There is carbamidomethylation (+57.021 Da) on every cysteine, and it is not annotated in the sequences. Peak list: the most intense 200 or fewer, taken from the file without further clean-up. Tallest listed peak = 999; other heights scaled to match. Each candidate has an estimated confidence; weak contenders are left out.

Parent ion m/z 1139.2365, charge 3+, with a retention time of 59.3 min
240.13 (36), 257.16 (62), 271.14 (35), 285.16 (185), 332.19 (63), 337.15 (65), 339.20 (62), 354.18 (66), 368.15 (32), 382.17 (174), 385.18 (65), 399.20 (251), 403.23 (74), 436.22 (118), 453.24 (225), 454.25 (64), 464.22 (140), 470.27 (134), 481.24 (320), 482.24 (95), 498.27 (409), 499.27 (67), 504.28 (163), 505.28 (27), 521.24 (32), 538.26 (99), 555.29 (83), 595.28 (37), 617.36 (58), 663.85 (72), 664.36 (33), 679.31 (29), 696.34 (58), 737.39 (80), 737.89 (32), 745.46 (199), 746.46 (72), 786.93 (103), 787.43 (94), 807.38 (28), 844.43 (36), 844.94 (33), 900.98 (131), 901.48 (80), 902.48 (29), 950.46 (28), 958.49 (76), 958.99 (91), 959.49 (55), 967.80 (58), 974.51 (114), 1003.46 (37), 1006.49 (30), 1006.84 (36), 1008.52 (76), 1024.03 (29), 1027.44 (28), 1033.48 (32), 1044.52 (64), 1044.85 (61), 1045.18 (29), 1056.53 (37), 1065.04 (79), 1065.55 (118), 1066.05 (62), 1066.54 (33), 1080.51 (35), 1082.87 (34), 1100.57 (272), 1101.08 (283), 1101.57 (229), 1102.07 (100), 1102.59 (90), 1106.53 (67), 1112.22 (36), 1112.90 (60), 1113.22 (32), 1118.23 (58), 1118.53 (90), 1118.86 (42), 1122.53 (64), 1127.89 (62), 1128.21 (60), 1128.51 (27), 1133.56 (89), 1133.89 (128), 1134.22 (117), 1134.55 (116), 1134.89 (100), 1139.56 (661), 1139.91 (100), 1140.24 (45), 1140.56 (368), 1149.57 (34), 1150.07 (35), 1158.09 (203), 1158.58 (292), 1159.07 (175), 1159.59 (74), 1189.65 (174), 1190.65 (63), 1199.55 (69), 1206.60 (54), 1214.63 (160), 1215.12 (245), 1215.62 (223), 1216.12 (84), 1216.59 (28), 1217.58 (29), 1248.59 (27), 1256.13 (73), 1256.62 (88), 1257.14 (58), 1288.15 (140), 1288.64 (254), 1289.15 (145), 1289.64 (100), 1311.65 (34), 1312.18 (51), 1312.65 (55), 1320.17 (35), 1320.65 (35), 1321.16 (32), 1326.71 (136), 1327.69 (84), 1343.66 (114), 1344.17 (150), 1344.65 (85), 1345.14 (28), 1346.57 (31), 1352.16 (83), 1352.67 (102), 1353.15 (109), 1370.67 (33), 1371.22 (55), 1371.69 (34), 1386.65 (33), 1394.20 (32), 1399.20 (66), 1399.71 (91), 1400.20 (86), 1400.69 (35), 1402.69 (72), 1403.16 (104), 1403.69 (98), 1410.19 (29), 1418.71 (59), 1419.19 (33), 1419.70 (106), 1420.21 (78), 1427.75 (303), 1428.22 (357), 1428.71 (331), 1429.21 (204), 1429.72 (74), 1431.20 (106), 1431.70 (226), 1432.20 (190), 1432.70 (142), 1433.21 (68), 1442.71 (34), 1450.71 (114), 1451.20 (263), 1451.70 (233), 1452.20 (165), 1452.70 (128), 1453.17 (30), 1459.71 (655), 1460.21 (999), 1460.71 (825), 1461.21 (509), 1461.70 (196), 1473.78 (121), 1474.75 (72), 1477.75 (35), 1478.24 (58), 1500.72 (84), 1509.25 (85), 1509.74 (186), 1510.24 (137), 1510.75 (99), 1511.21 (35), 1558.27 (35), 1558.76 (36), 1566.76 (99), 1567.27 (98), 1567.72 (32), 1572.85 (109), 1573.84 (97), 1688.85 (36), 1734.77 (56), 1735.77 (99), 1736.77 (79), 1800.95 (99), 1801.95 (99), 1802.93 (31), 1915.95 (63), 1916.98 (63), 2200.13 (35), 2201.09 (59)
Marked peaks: 332.19 y3 +NAK | 403.23 y4 +A | 504.28 y5 +T | 617.36 y6 +I | 745.46 y7 +K | 974.51 y9 +ND | 1189.65 y11 +SK | 1326.71 y12 +H | 663.85 y12++ | 1473.78 y13 +F | 737.39 y13++ | 1572.85 y14 +V | 786.93 y14++ | 844.43 y15++ +D | 1800.95 y16 +I | 900.98 y16++ | 1915.95 y17 +D | 958.49 y17++ | 1065.04 y19++ +NV | 2200.13 y20 +A | 1100.57 y20++ | 1158.09 y21++ +D | 1214.63 y22++ +L | 1288.15 y23++ +M[+15.9949] | 1352.16 y24++ +Q | 1402.69 y25++ +T | 1431.20 y26++ +G | 1459.71 y27++ +G | 1509.25 y28++ +V | 1044.52 y29+++ +N | 285.16 b3 +GNL | 399.20 b4 +N | 498.27 b5 +V | 555.29 b6 +G | 1500.72 b15 | 1056.53 y19-NH3++ | 1149.57 y21-NH3++ | 1320.17 y24-CH4SO++ | 1343.66 y24-NH3++ | 1394.20 y25-NH3++ | 1399.20 y26-CH4SO++ | 1450.71 y27-H2O++ | 1451.20 y27-NH3++ | 382.17 b4-NH3 | 481.24 b5-NH3 | 538.26 b6-NH3 | 595.28 b7-NH3 | 696.34 b8-NH3 | 1199.55 b12-NH3 | 257.16 a3 | 470.27 a5 | 1133.56 precursor-NH3+++ | 271.14 internal-NVG | 482.24 b5-NH3 isotope | 499.27 b5 isotope | 505.28 y5 isotope | 664.36 y12++ isotope | 737.89 y13++ isotope | 746.46 y7 isotope | 787.43 y14++ isotope | 844.94 y15++ isotope | 901.48 y16++ isotope | 958.99 y17++ isotope | 959.49 y17++ 2nd isotope | 1044.85 y29+++ isotope | 1045.18 y29+++ 2nd isotope | 1065.55 y19++ isotope | 1066.05 y19++ 2nd isotope | 1101.08 y20++ isotope | 1133.89 precursor-NH3+++ isotope | 1134.22 precursor-NH3+++ 2nd isotope | 1134.55 precursor-NH3+++ 3rd isotope | 1150.07 y21-NH3++ isotope | 1158.58 y21++ isotope | 1159.07 y21++ 2nd isotope | 1190.65 y11 isotope | 1215.12 y22++ isotope | 1215.62 y22++ 2nd isotope | 1216.12 y22++ 3rd isotope | 1288.64 y23++ isotope | 1289.15 y23++ 2nd isotope | 1344.17 y24-NH3++ isotope | 1352.67 y24++ isotope | 1399.71 y26-CH4SO++ isotope | 1431.70 y26++ isotope | 1432.20 y26++ 2nd isotope | 1432.70 y26++ 3rd isotope | 1451.70 y27-NH3++ isotope | 1452.20 y27-NH3++ 2nd isotope | 1452.70 y27-NH3++ 3rd isotope | 1460.21 y27++ isotope | 1460.71 y27++ 2nd isotope | 1461.21 y27++ 3rd isotope | 1509.74 y28++ isotope | 1510.24 y28++ 2nd isotope | 1510.75 y28++ 3rd isotope | 1801.95 y16 isotope
Shortlist:
- GNLNVGGTQM[+15.9949]LDANVDIDVFHSKNDKITANAK (prob. 0.99)
Chemical formula: C144H235N43O51S | Monoisotopic mass: 3414.6838 Da | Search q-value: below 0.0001 | Organism: Nasonia vitripennis | Measured neutral mass: 3414.688 Da | Residues whose order the peaks leave open: G1-L3, N14-V15, S22-K23, N24-D25, N30-K32

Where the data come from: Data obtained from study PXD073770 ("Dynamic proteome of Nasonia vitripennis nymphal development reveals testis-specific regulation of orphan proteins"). The sample was obtained from Nasonia vitripennis. Proteins were subjected to digestion with trypsin. Spectra from Q Exactive HF.